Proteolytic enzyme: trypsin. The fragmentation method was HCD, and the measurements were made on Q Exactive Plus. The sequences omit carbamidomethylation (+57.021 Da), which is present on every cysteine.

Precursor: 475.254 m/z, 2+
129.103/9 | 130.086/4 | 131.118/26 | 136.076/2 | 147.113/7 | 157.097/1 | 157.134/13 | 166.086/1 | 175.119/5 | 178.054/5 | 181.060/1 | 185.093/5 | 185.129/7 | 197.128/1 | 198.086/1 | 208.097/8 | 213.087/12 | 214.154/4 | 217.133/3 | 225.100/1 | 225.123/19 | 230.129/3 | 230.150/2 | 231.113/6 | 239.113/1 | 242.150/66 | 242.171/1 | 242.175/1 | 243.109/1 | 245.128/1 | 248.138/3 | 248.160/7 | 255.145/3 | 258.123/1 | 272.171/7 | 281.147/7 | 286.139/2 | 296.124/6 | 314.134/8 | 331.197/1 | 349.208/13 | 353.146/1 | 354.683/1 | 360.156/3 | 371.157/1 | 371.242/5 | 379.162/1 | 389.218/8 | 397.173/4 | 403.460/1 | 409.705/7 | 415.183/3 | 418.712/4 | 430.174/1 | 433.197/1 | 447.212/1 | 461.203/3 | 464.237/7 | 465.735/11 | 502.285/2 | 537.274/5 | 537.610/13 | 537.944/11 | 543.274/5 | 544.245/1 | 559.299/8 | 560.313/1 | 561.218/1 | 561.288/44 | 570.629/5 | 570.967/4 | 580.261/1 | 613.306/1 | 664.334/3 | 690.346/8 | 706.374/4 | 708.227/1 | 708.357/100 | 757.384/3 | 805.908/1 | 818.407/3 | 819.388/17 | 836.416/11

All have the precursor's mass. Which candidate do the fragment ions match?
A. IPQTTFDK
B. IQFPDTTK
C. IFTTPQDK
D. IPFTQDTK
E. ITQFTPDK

The answer is B.

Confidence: very high, 99%
Marked peaks:
ion	m/z
y1	147.11
y2	248.16
y3	349.21
y4	464.24
y5	561.29
y5++	281.15
y6	708.36
y6++	354.68
y7	836.42
y7++	418.71
b2	242.15
b3	389.22
y1-H2O	129.10
y1-NH3	130.09
y2-H2O	230.15
y3-H2O	331.20
y4-NH3	447.21
y5-H2O	543.27
y6-H2O	690.35
y7-H2O	818.41
y7-NH3	819.39
y7-H2O++	409.71
b2-NH3	225.12
a2	214.15
int(PD-CO)	185.09
int(PD)	213.09
int(FP-CO)	217.13
int(FP)	245.13
int(PDT-H2O)	296.12
int(PDT)	314.13
int(FPD)	360.16
int(PDTT)	415.18
int(FPDT)	461.20